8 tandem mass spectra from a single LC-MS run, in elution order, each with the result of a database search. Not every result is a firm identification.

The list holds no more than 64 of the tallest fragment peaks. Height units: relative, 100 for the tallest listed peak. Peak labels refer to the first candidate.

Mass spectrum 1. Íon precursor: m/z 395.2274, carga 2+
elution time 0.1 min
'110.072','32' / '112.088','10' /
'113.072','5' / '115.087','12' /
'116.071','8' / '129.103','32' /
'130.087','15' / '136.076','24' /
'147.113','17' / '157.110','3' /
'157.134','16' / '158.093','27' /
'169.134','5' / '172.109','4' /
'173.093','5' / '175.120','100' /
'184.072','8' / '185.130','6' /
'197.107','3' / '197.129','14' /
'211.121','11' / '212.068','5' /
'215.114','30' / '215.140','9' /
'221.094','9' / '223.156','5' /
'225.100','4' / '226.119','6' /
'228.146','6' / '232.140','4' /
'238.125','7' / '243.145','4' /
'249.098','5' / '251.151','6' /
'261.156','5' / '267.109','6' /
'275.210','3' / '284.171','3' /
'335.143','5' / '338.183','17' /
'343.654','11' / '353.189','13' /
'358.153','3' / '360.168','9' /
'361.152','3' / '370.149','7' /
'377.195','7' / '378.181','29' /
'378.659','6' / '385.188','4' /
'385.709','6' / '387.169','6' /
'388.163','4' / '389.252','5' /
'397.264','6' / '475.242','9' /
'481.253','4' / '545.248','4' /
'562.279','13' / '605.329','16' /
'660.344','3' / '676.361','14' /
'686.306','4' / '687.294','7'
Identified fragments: {"147.113": "y(1)+", "275.210": "y(2)+", "389.252": "y(3)+", "605.329": "y(5)+", "676.361": "y(6)+", "185.130": "b(2)+", "129.103": "y(1)-H2O+", "130.087": "y(1)-NH3+", "157.134": "a(2)+"}
Candidates: {"LATDNKK": "75%"}

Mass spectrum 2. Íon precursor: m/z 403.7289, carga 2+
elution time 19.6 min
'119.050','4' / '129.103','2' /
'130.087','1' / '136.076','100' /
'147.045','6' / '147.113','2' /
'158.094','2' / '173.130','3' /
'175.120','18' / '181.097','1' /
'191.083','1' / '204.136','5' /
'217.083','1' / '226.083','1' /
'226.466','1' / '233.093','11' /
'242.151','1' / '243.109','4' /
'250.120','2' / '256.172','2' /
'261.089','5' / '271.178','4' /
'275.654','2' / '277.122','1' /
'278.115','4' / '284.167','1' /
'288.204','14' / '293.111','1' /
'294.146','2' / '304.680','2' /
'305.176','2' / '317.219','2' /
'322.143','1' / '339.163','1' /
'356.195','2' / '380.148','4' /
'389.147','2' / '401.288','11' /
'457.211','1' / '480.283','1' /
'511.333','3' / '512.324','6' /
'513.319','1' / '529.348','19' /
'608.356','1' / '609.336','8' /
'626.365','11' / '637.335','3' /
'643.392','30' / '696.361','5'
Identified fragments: {"175.120": "y(1)+", "288.204": "y(2)+", "401.288": "y(3)+", "529.348": "y(4)+", "643.392": "y(6)+", "278.115": "b(3)+", "158.094": "y(1)-NH3+", "271.178": "y(2)-NH3+", "512.324": "y(4)-NH3+", "626.365": "y(6)-NH3+", "389.147": "b(4)-NH3+", "250.120": "a(3)+", "242.151": "int. QI", "243.109": "int. GGQ", "356.195": "int. GGQI", "136.076": "immonium Y"}
Candidates: {"YGGQIIR": "90%"}
Modifications: none; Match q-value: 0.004

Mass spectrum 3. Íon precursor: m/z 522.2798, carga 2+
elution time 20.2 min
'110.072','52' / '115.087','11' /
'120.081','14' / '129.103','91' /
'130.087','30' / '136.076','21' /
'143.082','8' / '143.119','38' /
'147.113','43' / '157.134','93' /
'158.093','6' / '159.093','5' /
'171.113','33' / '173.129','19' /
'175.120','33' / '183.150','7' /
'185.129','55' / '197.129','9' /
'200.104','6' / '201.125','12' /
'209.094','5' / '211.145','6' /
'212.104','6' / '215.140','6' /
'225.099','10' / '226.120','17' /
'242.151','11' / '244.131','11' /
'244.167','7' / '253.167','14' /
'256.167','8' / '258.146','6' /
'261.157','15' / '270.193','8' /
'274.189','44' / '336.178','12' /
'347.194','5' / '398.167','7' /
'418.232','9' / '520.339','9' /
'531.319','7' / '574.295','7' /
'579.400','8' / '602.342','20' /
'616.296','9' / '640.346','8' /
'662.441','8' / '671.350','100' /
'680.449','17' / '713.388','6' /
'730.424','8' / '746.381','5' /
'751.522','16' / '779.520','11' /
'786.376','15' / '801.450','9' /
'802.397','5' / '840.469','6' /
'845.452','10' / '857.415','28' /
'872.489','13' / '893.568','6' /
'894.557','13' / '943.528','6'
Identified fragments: none
Candidates: no confident match
A peptide near this m/z would explain some peaks: ALADPNADVR, 2+, precursor 521.27. Ions: y(1)+ 175.120, b(2)+ 185.129, b(3)+ 256.167, y(2)+ 274.189, y(5)+ 574.295, y(6)+ 671.350, y(7)+ 786.376, y(8)+ 857.415

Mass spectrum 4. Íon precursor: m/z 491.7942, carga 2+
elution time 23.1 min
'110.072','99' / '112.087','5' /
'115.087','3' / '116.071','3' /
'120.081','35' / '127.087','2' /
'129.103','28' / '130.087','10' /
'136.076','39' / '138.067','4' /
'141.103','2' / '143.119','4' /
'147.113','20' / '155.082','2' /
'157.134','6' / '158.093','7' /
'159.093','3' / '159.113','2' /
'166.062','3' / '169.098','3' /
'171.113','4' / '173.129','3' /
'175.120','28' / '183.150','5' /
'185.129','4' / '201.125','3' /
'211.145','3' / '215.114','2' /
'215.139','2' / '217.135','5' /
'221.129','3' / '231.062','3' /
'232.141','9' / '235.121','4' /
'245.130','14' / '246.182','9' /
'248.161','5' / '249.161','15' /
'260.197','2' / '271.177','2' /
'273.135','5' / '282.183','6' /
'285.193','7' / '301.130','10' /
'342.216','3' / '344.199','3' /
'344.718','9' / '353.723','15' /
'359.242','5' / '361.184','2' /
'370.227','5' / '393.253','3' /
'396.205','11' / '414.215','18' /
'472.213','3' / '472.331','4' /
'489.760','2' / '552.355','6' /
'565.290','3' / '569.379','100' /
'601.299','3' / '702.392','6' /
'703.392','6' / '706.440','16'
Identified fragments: {"175.120": "y(1)+", "359.242": "y(3)+", "472.331": "y(4)+", "569.379": "y(5)+", "285.193": "y(5)++", "706.440": "y(6)+", "353.723": "y(6)++", "414.215": "b(3)+", "158.093": "y(1)-NH3+", "271.177": "y(2)-NH3+", "342.216": "y(3)-NH3+", "552.355": "y(5)-NH3+", "396.205": "b(3)-H2O+", "249.161": "a(2)+", "157.134": "int. IA-CO", "183.150": "int. PI-CO", "185.129": "int. IA", "211.145": "int. PI", "235.121": "int. HP", "273.135": "int. YH-CO", "282.183": "int. PIA", "301.130": "int. YH", "110.072": "immonium H", "112.087": "immonium R-NH3", "136.076": "immonium Y"}
Candidates: {"LYHPIALR": "45%", "LYHPLALR": "40%"}

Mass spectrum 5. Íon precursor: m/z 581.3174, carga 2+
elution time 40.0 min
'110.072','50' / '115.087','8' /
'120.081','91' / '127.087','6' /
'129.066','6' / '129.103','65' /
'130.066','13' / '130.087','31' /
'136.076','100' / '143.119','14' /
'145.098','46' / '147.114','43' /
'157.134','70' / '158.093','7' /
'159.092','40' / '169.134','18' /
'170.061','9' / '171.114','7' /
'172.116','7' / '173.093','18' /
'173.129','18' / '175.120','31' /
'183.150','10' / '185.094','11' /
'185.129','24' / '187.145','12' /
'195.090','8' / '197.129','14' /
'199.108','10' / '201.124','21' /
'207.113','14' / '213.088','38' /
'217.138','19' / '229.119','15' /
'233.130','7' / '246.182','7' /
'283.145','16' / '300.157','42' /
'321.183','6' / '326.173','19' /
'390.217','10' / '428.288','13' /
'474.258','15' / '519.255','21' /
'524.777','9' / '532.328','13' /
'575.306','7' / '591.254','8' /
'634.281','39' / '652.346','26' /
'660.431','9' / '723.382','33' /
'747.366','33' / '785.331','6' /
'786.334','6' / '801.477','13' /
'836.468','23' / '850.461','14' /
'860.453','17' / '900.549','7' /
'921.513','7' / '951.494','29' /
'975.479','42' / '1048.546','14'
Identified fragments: {"175.120": "y(1)+", "652.346": "y(6)+", "723.382": "y(7)+", "836.468": "y(8)+", "951.494": "y(9)+", "1048.546": "y(10)+", "524.777": "y(10)++", "326.173": "b(3)+", "158.093": "y(1)-NH3+", "183.150": "a(2)+", "136.076": "immonium Y"}
Candidates: {"IPDLAASGVYR": "95%"}
Modifications: none; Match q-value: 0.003
Probable second peptide in the scan: AIDLIDEAGSR, 2+, precursor 580.30. Ions: b(2)+ 185.129, b(3)+ 300.157, y(5)+ 519.255, y(6)+ 634.281, y(7)+ 747.366, y(8)+ 860.453, y(9)+ 975.479

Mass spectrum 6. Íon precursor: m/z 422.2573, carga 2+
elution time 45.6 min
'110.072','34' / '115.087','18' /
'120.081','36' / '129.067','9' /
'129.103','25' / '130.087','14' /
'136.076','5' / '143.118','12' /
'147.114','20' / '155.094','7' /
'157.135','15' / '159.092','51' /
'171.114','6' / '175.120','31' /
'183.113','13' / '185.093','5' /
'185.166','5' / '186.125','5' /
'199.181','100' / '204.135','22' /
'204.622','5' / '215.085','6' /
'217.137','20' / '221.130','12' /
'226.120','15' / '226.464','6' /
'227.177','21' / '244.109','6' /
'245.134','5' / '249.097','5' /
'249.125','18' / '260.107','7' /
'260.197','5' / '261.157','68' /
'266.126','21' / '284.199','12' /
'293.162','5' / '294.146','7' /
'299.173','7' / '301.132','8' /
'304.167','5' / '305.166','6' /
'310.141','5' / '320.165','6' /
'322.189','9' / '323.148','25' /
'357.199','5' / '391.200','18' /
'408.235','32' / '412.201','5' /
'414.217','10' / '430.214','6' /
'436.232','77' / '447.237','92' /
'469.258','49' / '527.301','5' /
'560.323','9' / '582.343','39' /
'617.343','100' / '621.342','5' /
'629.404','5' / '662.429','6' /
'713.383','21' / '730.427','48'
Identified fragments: {"147.114": "y(1)+", "204.135": "y(2)+", "261.157": "y(3)+", "447.237": "y(4)+", "560.323": "y(5)+", "617.343": "y(6)+", "730.427": "y(7)+", "227.177": "b(2)+", "284.199": "b(3)+", "129.103": "y(1)-H2O+", "130.087": "y(1)-NH3+", "186.125": "y(2)-H2O+", "430.214": "y(4)-NH3+", "199.181": "a(2)+", "143.118": "int. LG-CO", "171.114": "int. LG", "244.109": "int. WG", "301.132": "int. WGG", "414.217": "int. GIWG", "159.092": "immonium W"}
Candidates: {"ILGIWGGK": "99%"}
Modifications: none; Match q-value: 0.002

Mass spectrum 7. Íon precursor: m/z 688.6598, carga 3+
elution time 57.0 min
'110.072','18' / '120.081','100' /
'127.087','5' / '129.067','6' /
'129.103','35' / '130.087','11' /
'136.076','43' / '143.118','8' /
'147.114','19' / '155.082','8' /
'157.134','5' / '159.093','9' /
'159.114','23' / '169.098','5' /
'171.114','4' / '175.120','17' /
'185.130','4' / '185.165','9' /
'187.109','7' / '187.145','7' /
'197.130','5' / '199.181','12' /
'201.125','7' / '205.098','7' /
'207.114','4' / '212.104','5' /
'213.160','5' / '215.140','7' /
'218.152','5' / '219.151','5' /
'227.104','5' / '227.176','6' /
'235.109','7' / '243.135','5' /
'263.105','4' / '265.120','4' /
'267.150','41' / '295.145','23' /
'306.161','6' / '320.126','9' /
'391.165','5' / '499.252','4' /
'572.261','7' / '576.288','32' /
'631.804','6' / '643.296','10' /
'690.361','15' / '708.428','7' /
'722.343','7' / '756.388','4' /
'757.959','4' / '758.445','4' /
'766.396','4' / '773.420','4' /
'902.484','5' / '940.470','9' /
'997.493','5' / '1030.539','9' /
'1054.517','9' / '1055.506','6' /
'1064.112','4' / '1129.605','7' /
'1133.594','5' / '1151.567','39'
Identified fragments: none
Candidates: unidentified

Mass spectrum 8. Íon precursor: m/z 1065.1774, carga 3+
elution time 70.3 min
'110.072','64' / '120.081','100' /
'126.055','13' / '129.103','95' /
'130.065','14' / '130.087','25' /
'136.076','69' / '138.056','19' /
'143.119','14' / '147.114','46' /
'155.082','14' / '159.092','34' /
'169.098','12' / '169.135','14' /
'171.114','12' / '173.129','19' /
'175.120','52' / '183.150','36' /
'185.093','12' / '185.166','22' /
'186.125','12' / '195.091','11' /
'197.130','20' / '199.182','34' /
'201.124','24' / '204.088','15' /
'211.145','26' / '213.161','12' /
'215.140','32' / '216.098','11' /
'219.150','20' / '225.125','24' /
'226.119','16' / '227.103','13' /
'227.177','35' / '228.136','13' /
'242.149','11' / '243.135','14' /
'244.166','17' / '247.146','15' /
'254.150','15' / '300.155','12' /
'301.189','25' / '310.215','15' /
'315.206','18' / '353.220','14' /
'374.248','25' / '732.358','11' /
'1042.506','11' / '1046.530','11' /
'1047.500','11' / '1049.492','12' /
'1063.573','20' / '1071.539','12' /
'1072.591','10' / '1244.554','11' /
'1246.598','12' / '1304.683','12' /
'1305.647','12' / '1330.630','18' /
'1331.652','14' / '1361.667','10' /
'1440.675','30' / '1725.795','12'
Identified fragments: none
Candidates: none found

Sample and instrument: Peptides were generated by digestion with trypsin. The fragmentation method was HCD.